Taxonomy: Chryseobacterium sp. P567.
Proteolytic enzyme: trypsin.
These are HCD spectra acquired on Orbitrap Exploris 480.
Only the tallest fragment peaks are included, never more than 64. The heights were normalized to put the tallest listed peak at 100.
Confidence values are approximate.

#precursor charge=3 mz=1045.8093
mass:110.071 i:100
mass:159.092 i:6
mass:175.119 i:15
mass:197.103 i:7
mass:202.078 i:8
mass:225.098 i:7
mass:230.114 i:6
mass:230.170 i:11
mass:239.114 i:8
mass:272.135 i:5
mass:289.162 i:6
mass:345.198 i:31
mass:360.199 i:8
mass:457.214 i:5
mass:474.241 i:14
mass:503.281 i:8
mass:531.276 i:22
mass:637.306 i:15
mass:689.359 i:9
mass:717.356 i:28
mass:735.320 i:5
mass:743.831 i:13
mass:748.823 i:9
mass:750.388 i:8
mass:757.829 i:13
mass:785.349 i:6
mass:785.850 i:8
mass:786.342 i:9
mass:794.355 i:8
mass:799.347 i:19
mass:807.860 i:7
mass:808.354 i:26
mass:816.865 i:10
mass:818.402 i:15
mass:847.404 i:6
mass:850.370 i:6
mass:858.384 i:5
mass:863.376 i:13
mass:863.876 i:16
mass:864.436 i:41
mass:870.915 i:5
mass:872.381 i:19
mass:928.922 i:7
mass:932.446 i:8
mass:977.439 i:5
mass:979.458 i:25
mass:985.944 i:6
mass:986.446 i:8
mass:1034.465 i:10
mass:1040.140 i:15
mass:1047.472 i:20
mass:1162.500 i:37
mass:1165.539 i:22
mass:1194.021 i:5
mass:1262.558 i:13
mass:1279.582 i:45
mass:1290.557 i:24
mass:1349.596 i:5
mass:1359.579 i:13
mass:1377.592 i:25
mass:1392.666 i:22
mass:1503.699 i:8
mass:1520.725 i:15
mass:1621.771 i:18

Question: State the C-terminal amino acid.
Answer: R = arginine.

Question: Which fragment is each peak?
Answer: 175.119 y1, 289.162 y2, 360.199 y3, 474.241 y4, 637.306 y5, 750.388 y6, 864.436 y7, 979.458 y8, 1165.539 y9, 1279.582 y10, 1392.666 y11, 1520.725 y12, 1621.771 y13, 345.198 b1, 531.276 b2, 717.356 b3, 818.402 b4, 932.446 b5, 1047.472 b6, 1162.500 b7, 1290.557 b8, 1377.592 b9, 757.829 b10²⁺, 808.354 b11²⁺, 872.381 b12²⁺, 928.922 b13²⁺, 985.944 b14²⁺, 272.135 y2-NH3, 457.214 y4-NH3, 847.404 y7-NH3, 1262.558 y10-NH3, 1503.699 y12-NH3, 870.915 y14-H2O²⁺, 1359.579 b9-H2O, 748.823 b10-H2O²⁺, 799.347 b11-H2O²⁺, 863.376 b12-H2O²⁺, 863.876 b12-NH3²⁺, 977.439 b14-NH3²⁺, 503.281 a2, 689.359 a3, 1349.596 a9, 1040.140 parent-NH3³⁺, 197.103 int(SH-CO), 225.098 int(SH), 230.114 int(TQ), 239.114 int(HT), 110.071 immonium H, 159.092 immonium W, 230.170 tag ion, 986.446 b14²⁺ iso1

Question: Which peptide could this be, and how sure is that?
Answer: {"[TMT6plex]-DWWTNDDQSHTQINWDNLYNANR": "very strong"}

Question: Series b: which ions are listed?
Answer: b1, b2, b3, b4, b5, b6, b7, b8, b9, b10, b11, b12, b13 and b14.

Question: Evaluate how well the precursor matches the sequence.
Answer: The calculated m/z is 1045.8096, so the error is -0.3 ppm.

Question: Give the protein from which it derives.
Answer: Carboxypeptidase regulatory-like domain-containing protein (EU348_17620, A0A411DRC8, Chryseobacterium indologenes), residues 420 to 442.